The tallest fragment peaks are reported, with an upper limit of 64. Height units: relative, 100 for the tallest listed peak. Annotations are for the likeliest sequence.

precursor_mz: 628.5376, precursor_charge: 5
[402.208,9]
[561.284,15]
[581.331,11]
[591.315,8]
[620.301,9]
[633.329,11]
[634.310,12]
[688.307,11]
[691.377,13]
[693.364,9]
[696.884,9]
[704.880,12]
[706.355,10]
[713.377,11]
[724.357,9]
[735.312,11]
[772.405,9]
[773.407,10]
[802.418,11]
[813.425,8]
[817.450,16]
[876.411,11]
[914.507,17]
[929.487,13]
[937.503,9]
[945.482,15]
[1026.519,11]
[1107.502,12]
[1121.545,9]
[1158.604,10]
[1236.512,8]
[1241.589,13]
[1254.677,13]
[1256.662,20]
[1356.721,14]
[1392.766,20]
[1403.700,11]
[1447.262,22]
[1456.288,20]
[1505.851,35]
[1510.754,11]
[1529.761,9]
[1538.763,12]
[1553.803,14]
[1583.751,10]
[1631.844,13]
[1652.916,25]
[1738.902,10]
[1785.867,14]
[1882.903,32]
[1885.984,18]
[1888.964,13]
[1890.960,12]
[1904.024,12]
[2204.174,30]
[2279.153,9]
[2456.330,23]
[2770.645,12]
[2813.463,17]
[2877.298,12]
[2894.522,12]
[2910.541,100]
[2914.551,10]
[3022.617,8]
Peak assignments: 581.33 is y5, 817.45 is y7, 914.51 is y8, 1392.77 is y12, 696.88 is y12^2, 1505.85 is y13, 1652.92 is y14, 1904.02 is y16, 1356.72 is y23^2, 2813.46 is y24, 2910.54 is y25, 1447.26 is y25-17^2, 706.36 is internal PTEQHI
Rank 1: DLPTEQHISTLNHFLLVEHPHVYTLGK, 90%
Calculated monoisotopic mass: 3137.6298 Da
Precursor error: +6.9 ppm
Bonds covered: 10 of 26
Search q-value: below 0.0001
Taxon: Chryseobacterium nematophagum
Neutral mass: 3137.652 Da
Residues whose order the peaks leave open: D1-L2, E5-L11, N12-H13, L16-H19, H21-V22, Y23-K27

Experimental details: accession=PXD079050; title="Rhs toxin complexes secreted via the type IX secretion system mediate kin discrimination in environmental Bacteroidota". The sample originates from Chryseobacterium nematophagum. Sample details: material: culture supernatant (secreted proteins); time: overnight culture; extract: TCA precipitation. Digested with trypsin. The instrument used was timsTOF HT.